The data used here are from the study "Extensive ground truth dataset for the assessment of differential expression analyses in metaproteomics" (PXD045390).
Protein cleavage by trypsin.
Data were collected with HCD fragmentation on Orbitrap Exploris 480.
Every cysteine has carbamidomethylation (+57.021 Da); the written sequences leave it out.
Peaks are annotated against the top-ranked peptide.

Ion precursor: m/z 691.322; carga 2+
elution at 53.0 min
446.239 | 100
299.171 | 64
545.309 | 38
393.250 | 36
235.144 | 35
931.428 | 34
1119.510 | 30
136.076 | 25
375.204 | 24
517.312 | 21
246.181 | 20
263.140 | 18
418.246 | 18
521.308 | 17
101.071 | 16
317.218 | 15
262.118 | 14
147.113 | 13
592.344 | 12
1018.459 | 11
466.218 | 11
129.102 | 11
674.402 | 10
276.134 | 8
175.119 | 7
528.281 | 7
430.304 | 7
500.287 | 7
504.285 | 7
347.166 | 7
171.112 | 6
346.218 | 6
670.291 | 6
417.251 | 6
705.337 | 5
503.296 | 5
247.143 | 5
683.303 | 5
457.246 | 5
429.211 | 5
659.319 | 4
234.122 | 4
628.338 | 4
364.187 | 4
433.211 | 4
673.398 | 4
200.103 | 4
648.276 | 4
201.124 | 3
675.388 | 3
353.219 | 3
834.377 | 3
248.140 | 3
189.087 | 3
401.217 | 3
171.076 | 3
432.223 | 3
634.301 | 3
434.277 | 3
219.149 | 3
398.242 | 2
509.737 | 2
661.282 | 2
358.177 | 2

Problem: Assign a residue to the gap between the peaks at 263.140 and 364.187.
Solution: The peaks are 101.047 apart, matching threonine (T) with residue mass 101.048.

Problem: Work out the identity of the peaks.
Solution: y1 at 175.119, y5 at 634.301, y6 at 705.337, y7 at 834.377, y8 at 931.428, y8++ at 466.218, y9 at 1018.459, y9++ at 509.737, y10 at 1119.510, b2 at 263.140, b3 at 364.187, b4-H2O at 433.211, a2 at 235.144, immonium Q at 101.071, immonium Y at 136.076

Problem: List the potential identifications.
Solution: YVTSPEAQEMAR
Match confidence: 0.99

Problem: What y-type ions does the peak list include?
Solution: y1, y5, y6, y7, y8, y9 and y10.